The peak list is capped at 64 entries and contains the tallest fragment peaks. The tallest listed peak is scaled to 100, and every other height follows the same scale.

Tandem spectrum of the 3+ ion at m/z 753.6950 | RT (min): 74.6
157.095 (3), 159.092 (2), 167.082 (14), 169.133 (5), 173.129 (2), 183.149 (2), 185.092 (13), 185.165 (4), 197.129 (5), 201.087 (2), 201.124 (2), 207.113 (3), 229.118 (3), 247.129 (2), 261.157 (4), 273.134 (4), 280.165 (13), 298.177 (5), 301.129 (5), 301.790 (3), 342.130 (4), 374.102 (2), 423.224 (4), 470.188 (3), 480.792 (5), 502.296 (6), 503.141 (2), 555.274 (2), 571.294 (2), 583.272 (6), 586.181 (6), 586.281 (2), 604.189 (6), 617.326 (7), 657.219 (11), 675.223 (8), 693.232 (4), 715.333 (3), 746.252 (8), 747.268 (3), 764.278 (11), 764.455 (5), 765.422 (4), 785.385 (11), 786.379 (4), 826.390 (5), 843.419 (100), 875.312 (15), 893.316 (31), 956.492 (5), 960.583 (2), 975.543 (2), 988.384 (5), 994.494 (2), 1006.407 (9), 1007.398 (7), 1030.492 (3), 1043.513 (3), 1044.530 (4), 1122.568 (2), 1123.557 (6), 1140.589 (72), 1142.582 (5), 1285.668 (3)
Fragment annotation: y2 = 261.157, y4 = 502.296, y5 = 617.326, y7 = 843.419, y8 = 956.492, y10 = 1140.589, b6 = 693.232, b7 = 764.278, b8 = 893.316, b9 = 1006.407, y7-NH3 = 826.390, y10-H2O = 1122.568, y10-NH3 = 1123.557, b3-H2O = 374.102, b4-H2O = 503.141, b5-H2O = 604.189, b6-H2O = 675.223, b7-H2O = 746.252, b8-H2O = 875.312, b9-H2O = 988.384, int PS-H2O = 167.082, int SI-CO = 173.129, int PS = 185.092, int AE = 201.087, int SI = 201.124, int LPS-H2O = 280.165, int LPS = 298.177, int PED = 342.130, int PEDQ = 470.188, int PEDQL = 583.272
Plausible peptides: {"EDM[+15.9949]ETAAELLPSIPEDQLNK": 0.99}
Formula: C95H155N23O38S | Calculated mass: 2258.0624 Da | Mass error: +0.3 ppm | Share of listed intensity explained: 73% | Backbone bonds with an ion: 10 of 19 | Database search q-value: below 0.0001 | Source protein: Coatomer subunit beta' (SMACR_03013, A0A8S8ZFS9) | Taxon: Sordaria macrospora | Measured neutral mass: 2258.063 Da | Order not shown by the fragments: E1-A6, P11-S12, P14-E15, Q17-L18, N19-K20

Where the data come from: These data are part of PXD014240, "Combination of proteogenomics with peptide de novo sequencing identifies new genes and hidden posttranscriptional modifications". The sample derives from Sordaria macrospora. Sample conditions: strain: R19027 (wild type); genotype: wild type; genome: PRJNA391581; material: mycelium; time: 7 days; medium: BMM liquid medium; method: trypsin digestion, pH 8. The protease used was trypsin.